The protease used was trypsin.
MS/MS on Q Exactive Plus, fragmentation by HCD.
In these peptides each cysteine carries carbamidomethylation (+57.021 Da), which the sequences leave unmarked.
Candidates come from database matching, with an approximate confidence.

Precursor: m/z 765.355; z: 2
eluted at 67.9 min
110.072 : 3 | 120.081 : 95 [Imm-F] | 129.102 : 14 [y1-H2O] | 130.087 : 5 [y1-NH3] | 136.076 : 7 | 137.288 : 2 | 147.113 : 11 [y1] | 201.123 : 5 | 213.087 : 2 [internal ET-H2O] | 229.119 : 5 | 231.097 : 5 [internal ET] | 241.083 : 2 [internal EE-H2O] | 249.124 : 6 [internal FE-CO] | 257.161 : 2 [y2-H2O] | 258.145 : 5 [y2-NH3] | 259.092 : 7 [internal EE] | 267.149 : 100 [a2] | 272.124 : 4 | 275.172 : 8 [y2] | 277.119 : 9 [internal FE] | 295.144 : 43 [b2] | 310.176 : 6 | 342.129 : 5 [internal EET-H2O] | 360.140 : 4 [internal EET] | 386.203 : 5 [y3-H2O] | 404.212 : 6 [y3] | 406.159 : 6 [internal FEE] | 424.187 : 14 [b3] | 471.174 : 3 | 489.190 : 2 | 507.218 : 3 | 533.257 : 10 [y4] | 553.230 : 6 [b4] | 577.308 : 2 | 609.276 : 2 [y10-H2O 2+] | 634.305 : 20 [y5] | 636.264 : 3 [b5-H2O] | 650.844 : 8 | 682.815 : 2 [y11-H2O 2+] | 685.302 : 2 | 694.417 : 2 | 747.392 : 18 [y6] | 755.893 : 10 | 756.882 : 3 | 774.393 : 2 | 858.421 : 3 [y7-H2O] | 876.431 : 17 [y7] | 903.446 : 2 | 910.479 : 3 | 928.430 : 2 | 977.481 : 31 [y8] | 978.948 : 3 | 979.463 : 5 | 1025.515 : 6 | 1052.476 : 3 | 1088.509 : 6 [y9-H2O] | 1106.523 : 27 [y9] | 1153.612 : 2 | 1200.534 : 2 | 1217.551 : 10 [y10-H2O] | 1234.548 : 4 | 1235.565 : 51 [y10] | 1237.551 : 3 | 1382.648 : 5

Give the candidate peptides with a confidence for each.
FFEETELTEEQK, probability 99%

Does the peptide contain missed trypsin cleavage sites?
No.

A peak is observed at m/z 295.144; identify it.
m/z 295.144 = b2; the first 2 residues (FF), charge 1+.

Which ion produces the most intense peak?
The peak at m/z 267.149 is a2: the first 2 residues (FF), charge 1+, minus CO.

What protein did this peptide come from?
Uncharacterized protein (WBGene00277695, A0A2A6BJQ7, Pristionchus pacificus), residues 102 to 113.